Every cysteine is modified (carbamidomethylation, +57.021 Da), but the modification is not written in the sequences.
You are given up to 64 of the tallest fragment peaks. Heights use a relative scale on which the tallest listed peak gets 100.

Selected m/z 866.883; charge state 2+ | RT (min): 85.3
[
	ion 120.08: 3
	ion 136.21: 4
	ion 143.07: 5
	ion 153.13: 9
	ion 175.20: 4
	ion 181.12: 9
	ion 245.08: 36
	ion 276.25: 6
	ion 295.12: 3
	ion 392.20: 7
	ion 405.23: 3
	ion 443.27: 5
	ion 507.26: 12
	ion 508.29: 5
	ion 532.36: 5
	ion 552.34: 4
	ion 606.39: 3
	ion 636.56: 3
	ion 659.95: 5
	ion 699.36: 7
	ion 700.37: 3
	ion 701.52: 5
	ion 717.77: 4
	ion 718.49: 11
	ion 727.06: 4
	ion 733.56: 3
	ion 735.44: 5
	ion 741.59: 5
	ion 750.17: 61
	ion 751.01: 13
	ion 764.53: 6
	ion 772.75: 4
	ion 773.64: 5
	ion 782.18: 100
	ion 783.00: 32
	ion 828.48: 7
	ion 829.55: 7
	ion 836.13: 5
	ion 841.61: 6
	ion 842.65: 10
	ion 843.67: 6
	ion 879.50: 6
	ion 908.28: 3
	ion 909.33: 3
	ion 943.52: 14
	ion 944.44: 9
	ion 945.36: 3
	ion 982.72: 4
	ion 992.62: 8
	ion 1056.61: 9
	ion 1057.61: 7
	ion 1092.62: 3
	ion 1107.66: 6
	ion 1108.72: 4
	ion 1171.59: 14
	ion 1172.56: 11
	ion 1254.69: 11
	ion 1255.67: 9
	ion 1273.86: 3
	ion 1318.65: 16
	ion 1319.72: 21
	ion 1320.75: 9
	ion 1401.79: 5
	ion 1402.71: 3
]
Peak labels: 782.18 y12^2+; 1318.65 y10; 943.52 y7; 1171.59 y9; 1172.56 y9 iso1; 1056.61 y8; 944.44 y7 iso1; 153.13 b2-18; 699.36 y5; 828.48 y6; 1057.61 y8 iso1; 276.25 y2; 659.95 y10^2+; 175.20 y1; 552.34 y4; 700.37 y5 iso1; 405.23 y3; 120.08 Imm-F; 733.56 y11^2+
Candidate: GLPM[Oxidation]FDLDEFM[Oxidation]ETR
How sure: confident, 99%
Next best: none close
Modified residues: oxidation on M4 and oxidation on M11
Theoretical neutral mass: 1731.7484 Da
Bond coverage: 12 of 13

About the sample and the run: Origin (species): Toxoplasma gondii. Proteins were proteolysed with trypsin. MS used: Orbitrap Eclipse. Fragment masses are of low resolution, good to about 0.5 m/z.